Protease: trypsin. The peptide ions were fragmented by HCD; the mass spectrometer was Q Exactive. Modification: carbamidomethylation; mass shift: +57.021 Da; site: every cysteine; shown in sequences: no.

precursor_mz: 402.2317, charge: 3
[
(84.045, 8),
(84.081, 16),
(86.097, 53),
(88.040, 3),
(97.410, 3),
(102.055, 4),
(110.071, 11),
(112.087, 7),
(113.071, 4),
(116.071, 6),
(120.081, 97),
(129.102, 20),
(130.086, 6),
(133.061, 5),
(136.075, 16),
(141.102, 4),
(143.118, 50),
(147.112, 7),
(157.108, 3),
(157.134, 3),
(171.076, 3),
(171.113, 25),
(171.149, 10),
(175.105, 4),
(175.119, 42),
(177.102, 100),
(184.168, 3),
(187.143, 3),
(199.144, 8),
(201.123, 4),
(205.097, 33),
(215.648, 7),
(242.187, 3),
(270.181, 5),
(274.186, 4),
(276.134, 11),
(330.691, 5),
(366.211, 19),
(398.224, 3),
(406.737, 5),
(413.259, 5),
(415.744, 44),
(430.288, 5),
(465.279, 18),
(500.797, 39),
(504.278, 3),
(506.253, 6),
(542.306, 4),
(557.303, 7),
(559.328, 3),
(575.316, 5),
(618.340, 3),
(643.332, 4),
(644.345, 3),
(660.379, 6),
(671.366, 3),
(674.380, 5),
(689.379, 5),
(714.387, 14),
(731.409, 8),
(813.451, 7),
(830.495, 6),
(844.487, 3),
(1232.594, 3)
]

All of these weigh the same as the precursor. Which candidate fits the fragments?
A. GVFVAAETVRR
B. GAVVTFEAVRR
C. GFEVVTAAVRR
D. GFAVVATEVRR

D, namely GFAVVATEVRR.

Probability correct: 99%
Interpreted peaks: [(84.045, "imm(E-H2O)"), (102.055, "imm(E)"), (112.087, "imm(R-NH3)"), (120.081, "imm(F)"), (143.118, "int. AV-CO"), (157.108, "y1-H2O"), (171.113, "int. AV"), (171.149, "int. VV-CO"), (175.119, "y1"), (177.102, "a2"), (199.144, "int. VV"), (205.097, "b2"), (215.648, "y3^2+"), (270.181, "int. AVV"), (276.134, "b3"), (330.691, "y5^2+"), (366.211, "y6^2+"), (406.737, "y7-H2O^2+"), (413.259, "y3-NH3"), (415.744, "y7^2+"), (430.288, "y3"), (465.279, "y8^2+"), (500.797, "y9^2+"), (542.306, "y4-NH3"), (559.328, "y4"), (660.379, "y5"), (714.387, "y6-NH3"), (731.409, "y6"), (813.451, "y7-NH3")]